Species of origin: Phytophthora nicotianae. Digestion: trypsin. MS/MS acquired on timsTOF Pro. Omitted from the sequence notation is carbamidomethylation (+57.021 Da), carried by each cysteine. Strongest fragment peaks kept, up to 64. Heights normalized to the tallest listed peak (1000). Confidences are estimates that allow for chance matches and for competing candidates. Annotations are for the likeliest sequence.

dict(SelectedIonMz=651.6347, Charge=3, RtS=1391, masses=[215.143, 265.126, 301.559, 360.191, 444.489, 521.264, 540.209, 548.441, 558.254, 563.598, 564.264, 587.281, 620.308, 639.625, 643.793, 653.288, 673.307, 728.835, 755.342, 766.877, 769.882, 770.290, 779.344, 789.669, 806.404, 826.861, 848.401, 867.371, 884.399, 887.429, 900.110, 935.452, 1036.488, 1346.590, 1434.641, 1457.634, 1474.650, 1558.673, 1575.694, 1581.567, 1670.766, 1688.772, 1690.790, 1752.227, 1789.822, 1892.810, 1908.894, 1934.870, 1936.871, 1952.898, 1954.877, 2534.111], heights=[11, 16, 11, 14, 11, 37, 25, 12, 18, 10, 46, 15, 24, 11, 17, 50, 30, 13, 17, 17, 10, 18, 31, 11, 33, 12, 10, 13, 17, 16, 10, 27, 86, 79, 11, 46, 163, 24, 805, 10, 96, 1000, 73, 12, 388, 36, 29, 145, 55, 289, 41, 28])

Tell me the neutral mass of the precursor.
1951.882 Da, i.e. (m/z − 1.00728) × 3.

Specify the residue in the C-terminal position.
Arginine, i.e. R.

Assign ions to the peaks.
806.404 -> y6; 935.452 -> y7; 1036.488 -> y8; 587.281 -> y9(2+); 673.307 -> y11(2+); 1474.650 -> y12; 1575.694 -> y13; 1688.772 -> y14; 563.598 -> y14(3+); 1789.822 -> y15; 1457.634 -> y12-17; 728.835 -> y12-18(2+); 1558.673 -> y13-17; 779.344 -> y13-18(2+); 1670.766 -> y14-18; 360.191 -> b3-18; 1952.898 -> precursor

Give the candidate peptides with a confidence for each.
YTITEDGHTEWVSCVR
How sure: confident, 99%
Lower-ranked matches: none